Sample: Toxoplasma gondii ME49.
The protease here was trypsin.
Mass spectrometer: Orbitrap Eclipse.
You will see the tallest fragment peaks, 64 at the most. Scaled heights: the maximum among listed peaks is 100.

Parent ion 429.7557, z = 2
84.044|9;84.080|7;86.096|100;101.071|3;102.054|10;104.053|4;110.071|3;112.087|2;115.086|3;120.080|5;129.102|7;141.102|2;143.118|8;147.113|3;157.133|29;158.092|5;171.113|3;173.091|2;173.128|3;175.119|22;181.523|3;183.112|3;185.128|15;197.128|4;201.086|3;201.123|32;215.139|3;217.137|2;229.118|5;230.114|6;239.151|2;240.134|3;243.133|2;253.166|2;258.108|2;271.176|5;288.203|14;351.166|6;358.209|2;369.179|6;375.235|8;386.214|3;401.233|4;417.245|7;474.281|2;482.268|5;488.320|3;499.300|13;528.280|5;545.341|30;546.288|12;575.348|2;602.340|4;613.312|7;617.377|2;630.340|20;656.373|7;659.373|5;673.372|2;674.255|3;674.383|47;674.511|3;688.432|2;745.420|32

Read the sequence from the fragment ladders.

Precursor m/z = 429.7557, charge = 2+, neutral mass = 857.497 Da.

y ladder from the C-terminus, baseline water + proton = 19.018:
y1 175.119: +156.101 = R
y2 288.203: +113.084 = L/I
y3 375.235: +87.032 = S
y4 488.320: +113.085 = L/I
y5 545.341: +57.021 = G
y6 674.383: +129.042 = E
y7 745.420: +71.037 = A
Delta mass, final y ion to intact peptide (MH+): 113.08 = L/I

This spectrum was matched to LAEGLSLR, which has a computed mass of 857.497 Da. The steps do not tell L from I, so the letters chosen there are not shown by the ladders.

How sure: very strong
Annotated peaks: immonium E-H2O = 84.04, immonium L/I = 86.10, immonium E = 102.05, immonium R-NH3 = 112.09, internal-GL-CO = 143.12, a2 = 157.13, y1-NH3 = 158.09, internal-GL = 171.11, internal-AE-CO = 173.09, internal-LS-CO = 173.13, y1 = 175.12, internal-LS-H2O = 183.11, b2 = 185.13, internal-AE = 201.09, internal-LS = 201.12, internal-AEG = 258.11, y2-NH3 = 271.18, y2 = 288.20, y3-NH3 = 358.21, y3 = 375.24, y4 = 488.32, y5 = 545.34, y6-H2O = 656.37, y6 = 674.38, y7 = 745.42